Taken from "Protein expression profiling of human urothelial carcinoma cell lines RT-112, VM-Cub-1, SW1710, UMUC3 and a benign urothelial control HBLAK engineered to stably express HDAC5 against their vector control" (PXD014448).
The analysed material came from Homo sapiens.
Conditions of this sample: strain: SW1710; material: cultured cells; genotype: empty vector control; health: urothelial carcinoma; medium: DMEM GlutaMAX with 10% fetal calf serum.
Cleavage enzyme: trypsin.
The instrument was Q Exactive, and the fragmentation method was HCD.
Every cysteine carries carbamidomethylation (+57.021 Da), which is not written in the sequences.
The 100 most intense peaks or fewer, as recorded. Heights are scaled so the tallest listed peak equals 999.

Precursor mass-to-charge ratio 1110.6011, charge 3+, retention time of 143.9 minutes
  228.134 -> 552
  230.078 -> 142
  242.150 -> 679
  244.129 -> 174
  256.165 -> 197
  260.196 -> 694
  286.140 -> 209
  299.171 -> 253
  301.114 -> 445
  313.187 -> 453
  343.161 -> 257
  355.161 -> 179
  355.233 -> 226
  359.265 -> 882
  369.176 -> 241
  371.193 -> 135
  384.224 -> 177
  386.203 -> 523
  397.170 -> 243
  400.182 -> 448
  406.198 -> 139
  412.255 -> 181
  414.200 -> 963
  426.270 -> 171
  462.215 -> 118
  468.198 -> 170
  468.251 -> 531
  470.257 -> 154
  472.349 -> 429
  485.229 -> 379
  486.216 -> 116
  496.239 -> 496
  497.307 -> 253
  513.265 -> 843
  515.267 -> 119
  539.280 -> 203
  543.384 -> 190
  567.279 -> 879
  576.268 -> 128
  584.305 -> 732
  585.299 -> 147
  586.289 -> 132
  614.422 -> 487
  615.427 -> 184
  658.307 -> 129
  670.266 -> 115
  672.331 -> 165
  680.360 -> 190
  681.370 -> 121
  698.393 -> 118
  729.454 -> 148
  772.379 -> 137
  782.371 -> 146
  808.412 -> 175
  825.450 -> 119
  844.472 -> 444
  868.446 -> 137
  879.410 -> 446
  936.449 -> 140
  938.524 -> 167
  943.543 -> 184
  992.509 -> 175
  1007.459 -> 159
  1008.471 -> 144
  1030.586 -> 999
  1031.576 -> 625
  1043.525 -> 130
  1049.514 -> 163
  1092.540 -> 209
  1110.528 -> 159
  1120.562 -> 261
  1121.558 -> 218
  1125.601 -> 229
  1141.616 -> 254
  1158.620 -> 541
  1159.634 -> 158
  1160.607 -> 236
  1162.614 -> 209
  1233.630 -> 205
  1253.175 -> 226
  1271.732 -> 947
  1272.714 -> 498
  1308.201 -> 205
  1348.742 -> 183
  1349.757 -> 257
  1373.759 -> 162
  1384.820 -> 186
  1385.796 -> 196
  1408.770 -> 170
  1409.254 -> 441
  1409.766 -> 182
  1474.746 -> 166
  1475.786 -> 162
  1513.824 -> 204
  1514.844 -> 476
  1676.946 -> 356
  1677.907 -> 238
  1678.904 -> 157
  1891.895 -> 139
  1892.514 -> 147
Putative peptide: VADNLAIQLAAVTEDKYEILQ(+0.98)SVDDAAIVIK
Match confidence: low
Competing matches: VADNLAIQLAAVTEDKYEILQSVDDAAIVIK at M+1, very low
Measured neutral mass: 3328.781 Da
Marked peaks (best match):
m/z 1030.59: y10
m/z 414.20: internal ADNL
m/z 359.27: y3
m/z 567.28: b6-17
m/z 513.27: b5
m/z 584.31: b6
m/z 260.20: y2
m/z 242.15: internal IQ
m/z 228.13: internal NL
m/z 1272.71: y12
m/z 496.24: b5-17
m/z 614.42: y6
m/z 1514.84: y14
m/z 313.19: internal AIQ
m/z 400.18: b4
m/z 301.11: internal ADN
m/z 844.47: y8
m/z 1409.25: y26(2+)
m/z 472.35: y4
m/z 343.16: internal DNL
m/z 1141.62: y11-18
m/z 299.17: internal NLA
m/z 1677.91: y15
m/z 1125.60: y20(2+)
m/z 1253.18: y23(2+)
m/z 355.23: internal IQL
m/z 286.14: b3
m/z 1308.20: y24-18(2+)
m/z 1513.82: y28-18(2+)
m/z 256.17: internal LAA
m/z 1385.80: y13
m/z 543.38: y5
m/z 680.36: b7-17
m/z 615.43: y6 13C
m/z 943.54: y9
m/z 1409.77: y26(2+) 13C
m/z 412.26: internal NLAI
m/z 384.22: internal QLAA
m/z 808.41: b8-17
m/z 244.13: internal DK
m/z 426.27: internal LAIQ
m/z 938.52: b9
m/z 1373.76: y25(2+)
m/z 1678.90: y15 13C
m/z 729.45: y7
m/z 230.08: internal DN
m/z 406.20: internal YEI
m/z 371.19: internal DAAI
m/z 825.45: b8